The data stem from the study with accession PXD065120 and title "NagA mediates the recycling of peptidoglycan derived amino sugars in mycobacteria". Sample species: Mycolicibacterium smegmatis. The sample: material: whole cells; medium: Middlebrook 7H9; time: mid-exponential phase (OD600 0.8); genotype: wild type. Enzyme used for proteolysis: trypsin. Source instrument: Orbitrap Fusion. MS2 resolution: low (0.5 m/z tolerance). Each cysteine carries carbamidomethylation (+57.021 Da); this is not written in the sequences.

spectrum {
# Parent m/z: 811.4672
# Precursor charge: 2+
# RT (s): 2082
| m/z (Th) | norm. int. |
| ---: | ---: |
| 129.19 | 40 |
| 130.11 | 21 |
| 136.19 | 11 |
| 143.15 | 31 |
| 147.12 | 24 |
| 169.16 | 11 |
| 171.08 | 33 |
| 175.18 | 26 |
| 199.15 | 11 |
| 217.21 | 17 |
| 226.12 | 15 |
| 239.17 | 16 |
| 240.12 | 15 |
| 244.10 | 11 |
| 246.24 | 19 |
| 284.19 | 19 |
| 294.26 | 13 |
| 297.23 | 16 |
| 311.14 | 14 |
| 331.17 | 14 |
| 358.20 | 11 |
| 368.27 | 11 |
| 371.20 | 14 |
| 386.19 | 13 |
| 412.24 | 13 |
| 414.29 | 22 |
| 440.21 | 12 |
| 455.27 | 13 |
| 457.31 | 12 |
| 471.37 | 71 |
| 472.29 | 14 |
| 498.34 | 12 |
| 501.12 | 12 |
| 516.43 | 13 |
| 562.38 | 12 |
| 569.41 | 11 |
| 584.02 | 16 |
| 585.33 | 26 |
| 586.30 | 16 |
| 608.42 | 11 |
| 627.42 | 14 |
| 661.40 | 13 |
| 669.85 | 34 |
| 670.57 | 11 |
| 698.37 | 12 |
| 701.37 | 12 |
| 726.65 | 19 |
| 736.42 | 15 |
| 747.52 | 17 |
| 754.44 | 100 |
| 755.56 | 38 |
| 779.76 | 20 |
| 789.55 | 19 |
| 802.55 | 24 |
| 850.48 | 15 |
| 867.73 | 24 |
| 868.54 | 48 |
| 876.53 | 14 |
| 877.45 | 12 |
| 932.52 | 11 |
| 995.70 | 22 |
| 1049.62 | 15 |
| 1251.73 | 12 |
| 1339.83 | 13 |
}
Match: AVISGAQKLPADGPAVK
Estimated confidence: 0.99
Alternative assignments: n/a
Elemental formula: C72H124N20O22 | Calculated mass: 1620.9199 Da | Cleavages seen: 11 of 16 | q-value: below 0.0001 | From protein: DNA-binding protein HupB (hup, Q9ZHC5) | Location: 87-103 | Taxon: Mycolicibacterium smegmatis | Residues whose order the peaks leave open: A1-V2, G5-A6, K8-L9, P10-A11, P14-A15
Fragment annotation: 754.44 is y8 | 471.37 is y5 | 868.54 is b9 | 129.19 is y1-H2O | 669.85 is y14^2+ | 171.08 is b2 | 143.15 is a2 | 802.55 is p-H2O^2+ | 147.12 is y1 | 414.29 is y4 | 995.70 is y10 | 726.65 is y15^2+ | 246.24 is y2 | 284.19 is b3 | 586.30 is y6 | 850.48 is y9-NH3 or b9-H2O | 736.42 is y8-H2O | 371.20 is b4 | 627.42 is b7 | 472.29 is y5 isotope | 498.34 is y10^2+ | 562.38 is y11^2+ | 1251.73 is y13